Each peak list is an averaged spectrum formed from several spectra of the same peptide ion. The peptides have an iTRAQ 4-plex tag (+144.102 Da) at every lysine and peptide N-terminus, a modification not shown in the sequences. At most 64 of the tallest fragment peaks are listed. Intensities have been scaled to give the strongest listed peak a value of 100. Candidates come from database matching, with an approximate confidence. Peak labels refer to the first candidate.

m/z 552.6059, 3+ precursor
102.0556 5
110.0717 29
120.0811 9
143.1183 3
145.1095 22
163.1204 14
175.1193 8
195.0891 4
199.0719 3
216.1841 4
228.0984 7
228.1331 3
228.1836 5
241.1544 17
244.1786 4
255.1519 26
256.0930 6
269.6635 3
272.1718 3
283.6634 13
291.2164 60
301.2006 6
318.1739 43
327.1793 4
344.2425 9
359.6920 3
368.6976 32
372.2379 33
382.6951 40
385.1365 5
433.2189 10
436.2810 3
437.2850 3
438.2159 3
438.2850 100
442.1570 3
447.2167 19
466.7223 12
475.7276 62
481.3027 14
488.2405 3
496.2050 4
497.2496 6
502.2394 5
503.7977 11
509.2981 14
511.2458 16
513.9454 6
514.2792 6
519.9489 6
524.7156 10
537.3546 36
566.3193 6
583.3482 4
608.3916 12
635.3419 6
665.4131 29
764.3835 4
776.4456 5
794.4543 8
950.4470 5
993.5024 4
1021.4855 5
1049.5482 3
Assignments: 438.2850 = y2, 475.7276 = b9-H3PO4++, 291.2164 = y1, 318.1739 = b6-H3PO4++, 382.6951 = b7-H3PO4++, 537.3546 = y3, 372.2379 = b3, 110.0717 = immonium H, 665.4131 = y5, 255.1519 = b4++, 145.1095 = whole tag, 447.2167 = b8-H3PO4++, 511.2458 = b10-H3PO4++, 509.2981 = b4, 481.3027 = a4, 283.6634 = b5++, 608.3916 = y4, 524.7156 = b9++, 344.2425 = a3, 120.0811 = immonium F, 794.4543 = y6, 519.9489 = precursor-H3PO4+++, 566.3193 = b5, 301.2006 = b2, 635.3419 = b6-H3PO4, 1021.4855 = b10-H3PO4, 102.0556 = immonium E, 776.4456 = y6-H2O, 950.4470 = b9-H3PO4, 496.2050 = b8++, 195.0891 = internal-HG, 244.1786 = b1, 216.1841 = a1, 764.3835 = b7-H3PO4, 1049.5482 = y9-H3PO4, 228.1331 = internal-GAV
Call: VGAHGS[Phospho]EEGAVFK 99%
Calculated monoisotopic mass: 1654.7960 Da; Bond coverage: 11 of 12; Protein match: Cytoskeleton-associated protein 4 (Ckap4, Q8BMK4); Residues: 362-374

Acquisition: Species of origin: Mus musculus. Precursor fragmentation: HCD.